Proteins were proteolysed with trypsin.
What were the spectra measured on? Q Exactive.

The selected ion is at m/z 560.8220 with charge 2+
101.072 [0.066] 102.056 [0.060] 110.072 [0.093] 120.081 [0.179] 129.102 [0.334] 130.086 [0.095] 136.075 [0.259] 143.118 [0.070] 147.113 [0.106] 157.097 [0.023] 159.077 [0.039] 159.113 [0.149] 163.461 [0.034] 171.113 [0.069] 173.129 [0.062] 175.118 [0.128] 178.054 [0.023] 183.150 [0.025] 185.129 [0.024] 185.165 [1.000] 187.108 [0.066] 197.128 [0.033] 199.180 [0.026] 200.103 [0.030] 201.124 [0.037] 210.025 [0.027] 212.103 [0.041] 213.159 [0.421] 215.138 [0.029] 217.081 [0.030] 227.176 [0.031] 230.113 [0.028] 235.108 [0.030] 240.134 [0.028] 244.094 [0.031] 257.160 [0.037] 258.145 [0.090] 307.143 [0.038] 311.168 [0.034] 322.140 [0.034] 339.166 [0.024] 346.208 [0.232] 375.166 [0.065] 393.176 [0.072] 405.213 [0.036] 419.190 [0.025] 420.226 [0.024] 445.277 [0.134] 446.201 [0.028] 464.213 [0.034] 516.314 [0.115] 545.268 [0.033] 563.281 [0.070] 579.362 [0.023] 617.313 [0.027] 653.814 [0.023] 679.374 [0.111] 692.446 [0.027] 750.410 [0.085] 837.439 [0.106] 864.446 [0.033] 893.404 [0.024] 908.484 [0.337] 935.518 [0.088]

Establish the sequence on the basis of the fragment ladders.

The precursor m/z of 560.8220 at charge 2+ translates to a neutral mass of 1119.629 Da.

The y series is read from the C-terminus and starts from water plus a proton (19.018):
y1 147.113: +128.095 = K
y3 346.208: +199.095 = perhaps A + Q (order unknown)
y4 445.277: +99.069 = V
y5 516.314: +71.037 = A
y6 679.374: +163.060 = Y
y7 750.410: +71.036 = A
y8 837.439: +87.029 = S
y9 908.484: +71.045 = A
Whole peptide (MH+) minus the last y ion: 212.15 = perhaps L/I + V (order unknown)

So far the sequence reads <212.15>ASAYAV<199.095>K, with masses in place of the unread parts.

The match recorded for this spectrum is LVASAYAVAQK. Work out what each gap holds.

LV accounts for the 212.15 gap (calc. 212.152).
AQ accounts for the 199.095 gap (calc. 199.096).
Peptide mass: 1119.629 Da (calculated).

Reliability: secure
Marked peaks:
Q immonium 101.072
y1-H2O 129.102
y1-NH3 130.086
Y immonium 136.075
internal VA-CO 143.118
y1 147.113
internal AS 159.077
internal VA 171.113
a2 185.165
internal AQ 200.103
internal ASA-H2O 212.103
b2 213.159
internal ASA 230.113
internal AY 235.108
y2-H2O 257.160
y2-NH3 258.145
internal SAY 322.140
y3 346.208
internal ASAY 393.176
internal AYAV 405.213
y4 445.277
y5 516.314
y6 679.374
y7 750.410
y8 837.439
y9 908.484